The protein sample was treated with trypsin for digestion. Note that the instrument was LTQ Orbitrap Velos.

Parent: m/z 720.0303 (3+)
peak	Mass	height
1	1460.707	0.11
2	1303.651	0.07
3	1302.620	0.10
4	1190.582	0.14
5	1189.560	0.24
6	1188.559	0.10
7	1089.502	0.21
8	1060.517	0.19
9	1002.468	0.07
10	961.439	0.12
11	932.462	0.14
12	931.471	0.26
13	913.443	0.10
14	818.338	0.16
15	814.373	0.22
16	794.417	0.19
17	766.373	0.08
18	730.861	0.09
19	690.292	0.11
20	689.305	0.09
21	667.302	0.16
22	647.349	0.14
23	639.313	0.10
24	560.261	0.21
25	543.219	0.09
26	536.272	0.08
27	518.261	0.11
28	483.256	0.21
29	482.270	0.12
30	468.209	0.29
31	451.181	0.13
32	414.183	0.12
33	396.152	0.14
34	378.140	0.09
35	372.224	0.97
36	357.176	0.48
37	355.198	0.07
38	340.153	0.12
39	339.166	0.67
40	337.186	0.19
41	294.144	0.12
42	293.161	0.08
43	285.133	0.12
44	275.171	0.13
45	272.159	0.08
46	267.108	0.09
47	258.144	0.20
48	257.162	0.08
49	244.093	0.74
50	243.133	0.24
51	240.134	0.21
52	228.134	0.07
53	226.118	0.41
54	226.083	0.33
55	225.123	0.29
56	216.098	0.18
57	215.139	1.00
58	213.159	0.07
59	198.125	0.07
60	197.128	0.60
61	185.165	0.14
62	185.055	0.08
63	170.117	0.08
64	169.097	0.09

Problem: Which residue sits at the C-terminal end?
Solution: That is lysine (K).

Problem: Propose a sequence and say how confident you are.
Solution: ELNELVSAIEEHFFQPQK, confident

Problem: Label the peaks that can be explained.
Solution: 185.17 is internal LV-CO, 198.13 is internal QP-CO, 213.16 is internal LV, 215.14 is a2, 216.10 is internal NE-CO, 225.12 is b2-H2O, 226.08 is internal NE-H2O, 226.12 is internal QP, 228.13 is internal LN, 243.13 is b2, 244.09 is internal NE, 257.16 is y2-H2O, 258.14 is y2-NH3, 267.11 is internal EH, 272.16 is internal SAI, 275.17 is y2, 285.13 is internal HF, 339.17 is b3-H2O, 340.15 is b3-NH3, 355.20 is y3-NH3, 357.18 is b3, 372.22 is y3, 378.14 is internal EEH-H2O, 396.15 is internal EEH, 468.21 is b4-H2O, 482.27 is y4-H2O, 483.26 is y4-NH3, 543.22 is internal EEHF, 560.26 is internal HFFQ, 647.35 is y5, 730.86 is y12++, 794.42 is y6, 931.47 is y7, 1060.52 is y8, 1189.56 is y9, 1460.71 is y12

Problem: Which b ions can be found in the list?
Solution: b2 and b3.

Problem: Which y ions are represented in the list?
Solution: y2, y3, y5, y6, y7, y8, y9 and y12.

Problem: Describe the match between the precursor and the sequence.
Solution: Taking 720.0320 as the calculated m/z, the error equals -2.4 ppm.

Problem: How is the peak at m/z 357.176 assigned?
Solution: Identity of m/z 357.176: b3 - the first 3 residues (ELN), charge 1+.